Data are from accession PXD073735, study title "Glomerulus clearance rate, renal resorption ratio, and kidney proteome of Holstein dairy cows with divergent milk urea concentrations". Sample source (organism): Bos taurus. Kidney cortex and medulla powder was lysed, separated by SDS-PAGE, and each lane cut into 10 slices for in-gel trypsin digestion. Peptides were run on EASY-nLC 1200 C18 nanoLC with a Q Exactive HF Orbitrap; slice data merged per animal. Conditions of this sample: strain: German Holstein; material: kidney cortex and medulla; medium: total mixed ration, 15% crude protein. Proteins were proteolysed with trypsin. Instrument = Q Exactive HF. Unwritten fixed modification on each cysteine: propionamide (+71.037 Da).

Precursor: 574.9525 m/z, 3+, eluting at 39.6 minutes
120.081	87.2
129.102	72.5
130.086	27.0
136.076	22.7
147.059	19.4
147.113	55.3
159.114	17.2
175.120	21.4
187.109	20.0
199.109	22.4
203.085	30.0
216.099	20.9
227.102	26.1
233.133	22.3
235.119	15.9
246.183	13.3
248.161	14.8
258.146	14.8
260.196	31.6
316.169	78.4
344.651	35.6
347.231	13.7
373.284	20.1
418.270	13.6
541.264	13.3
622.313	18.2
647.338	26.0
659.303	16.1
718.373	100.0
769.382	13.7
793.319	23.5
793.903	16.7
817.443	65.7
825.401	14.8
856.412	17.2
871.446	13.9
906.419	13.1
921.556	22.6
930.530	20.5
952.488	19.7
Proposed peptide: VSGVECM(+15.99)IVANDATVK
Match confidence: 99%
Modified residues: oxidation on M7
Precursor mass error: +1.7 ppm
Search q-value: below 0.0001
Protein: Methylcrotonoyl-CoA carboxylase beta chain, mitochondrial (MCCC2, E1BPP6)
Precursor neutral mass: 1721.836 Da
Stretches of unproven order: V1-S2, G3-M7, N11-D12
Fragment assignments: y1-H2O 129.102 | y1-NH3 130.086 | y1 147.113 | a2 159.114 | b2 187.109 | y2 246.183 | y5-H2O(2+) 258.146 | y3 347.231 | y4 418.270 | y6 647.338 | y7 718.373 | b7 793.319 | y8 817.443 | b8 906.419 | y9 930.530